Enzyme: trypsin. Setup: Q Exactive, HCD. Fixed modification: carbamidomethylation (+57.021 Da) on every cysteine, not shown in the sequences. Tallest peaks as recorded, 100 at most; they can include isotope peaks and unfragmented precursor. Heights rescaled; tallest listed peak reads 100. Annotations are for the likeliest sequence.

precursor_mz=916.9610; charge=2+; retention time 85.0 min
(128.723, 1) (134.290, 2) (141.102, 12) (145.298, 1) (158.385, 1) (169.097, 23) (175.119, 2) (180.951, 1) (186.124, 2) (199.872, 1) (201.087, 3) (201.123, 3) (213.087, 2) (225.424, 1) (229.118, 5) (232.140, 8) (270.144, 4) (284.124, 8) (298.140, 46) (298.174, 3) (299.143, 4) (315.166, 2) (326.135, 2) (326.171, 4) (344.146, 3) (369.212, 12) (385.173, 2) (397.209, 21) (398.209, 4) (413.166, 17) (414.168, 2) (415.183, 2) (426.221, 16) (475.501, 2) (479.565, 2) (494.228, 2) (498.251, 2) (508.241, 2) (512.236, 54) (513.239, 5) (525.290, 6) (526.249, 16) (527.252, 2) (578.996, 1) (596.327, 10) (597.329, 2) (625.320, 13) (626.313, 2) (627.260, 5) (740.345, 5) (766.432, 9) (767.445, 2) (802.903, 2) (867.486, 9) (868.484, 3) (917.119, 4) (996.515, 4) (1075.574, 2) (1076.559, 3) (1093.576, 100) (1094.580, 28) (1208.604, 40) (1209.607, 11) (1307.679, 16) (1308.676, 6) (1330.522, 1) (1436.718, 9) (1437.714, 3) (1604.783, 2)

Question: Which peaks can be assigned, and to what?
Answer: 1093.576 -> y11; 512.236 -> PAEVD internal; 298.140 -> PAE internal; 1208.604 -> y12; 1094.580 -> y11 13C; 169.097 -> PA internal; 397.209 -> b4; 413.166 -> DPAE internal; 1307.679 -> y13; 426.221 -> y4; 526.249 -> b5; 625.320 -> b6; 141.102 -> PA-CO internal; 369.212 -> a4; 1209.607 -> y12 13C; 596.327 -> y6; 766.432 -> y8; 867.486 -> y9; 1436.718 -> y14; 284.124 -> DPA internal; 232.140 -> y2; 1308.676 -> y13 13C; 525.290 -> y5; 513.239 -> PAEVD internal 13C; 740.345 -> b7; 229.118 -> b2; 326.171 -> b3; 299.143 -> PAE internal 13C; 398.209 -> b4 13C; 996.515 -> y10; 201.087 -> AE internal; 1437.714 -> y14 13C; 868.484 -> y9 13C; 344.146 -> EVD internal; 201.123 -> a2; 1076.559 -> y11-NH3; 298.174 -> a3; 1075.574 -> y11-H2O; 802.903 -> y16^2+; 213.087 -> DP internal; 508.241 -> b5-H2O; 1604.783 -> y16; 414.168 -> DPAE internal 13C; 175.119 -> y1; 385.173 -> PETG internal; 527.252 -> b5 13C; 415.183 -> AEVD internal; 597.329 -> a6; 326.135 -> EVD-H2O internal

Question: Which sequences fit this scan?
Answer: IDPAEVDPETGIAVGHGR (prob. 99%)

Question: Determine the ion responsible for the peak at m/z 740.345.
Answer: m/z 740.345 corresponds to b7, i.e. the first 7 residues (IDPAEVD), charge 1+.

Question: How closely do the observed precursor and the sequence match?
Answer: Against the calculated m/z of 916.9605, the error is +0.5 ppm.

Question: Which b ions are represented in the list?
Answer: b2, b3, b4, b5, b6 and b7.

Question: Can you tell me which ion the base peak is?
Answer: m/z 1093.576: y11, the last 11 residues (PETGIAVGHGR), charge 1+.